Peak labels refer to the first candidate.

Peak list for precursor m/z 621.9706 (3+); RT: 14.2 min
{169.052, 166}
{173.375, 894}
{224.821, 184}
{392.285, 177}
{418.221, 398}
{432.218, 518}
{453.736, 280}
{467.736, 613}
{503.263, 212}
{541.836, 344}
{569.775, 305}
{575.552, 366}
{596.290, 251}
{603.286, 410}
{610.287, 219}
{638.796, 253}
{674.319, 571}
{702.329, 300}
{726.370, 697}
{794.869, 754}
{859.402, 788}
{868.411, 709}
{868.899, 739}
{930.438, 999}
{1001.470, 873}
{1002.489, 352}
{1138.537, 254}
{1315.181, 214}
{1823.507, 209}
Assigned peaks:
* 432.218 = y4
* 603.286 = y6 +GN
* 674.319 = y7 +A
* 859.402 = y9 +GQ
* 930.438 = y10 +A
* 1001.470 = y11 +A
* 1138.537 = y12 +H
* 569.775 = y12^2+
* 702.329 = y15^2+ +GAH
* 794.869 = y17^2+ +GQ
* 868.411 = y18^2+ +F
* 726.370 = b7
* 467.736 = b9^2+ +HA
* 503.263 = b10^2+ +A
Candidates:
- KFGQGAHHAAGQAGNEAGR | almost certain
Modifications: none; Monoisotopic mass: 1862.8884 Da; Mass error: +0.8 ppm; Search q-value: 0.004; Neutral mass: 1862.890 Da; Order not shown by the fragments: G3-Q4, G5-H7, G11-Q12, G14-N15, E16-R19

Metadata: Digested with trypsin. Instrument: LTQ Orbitrap Velos, HCD.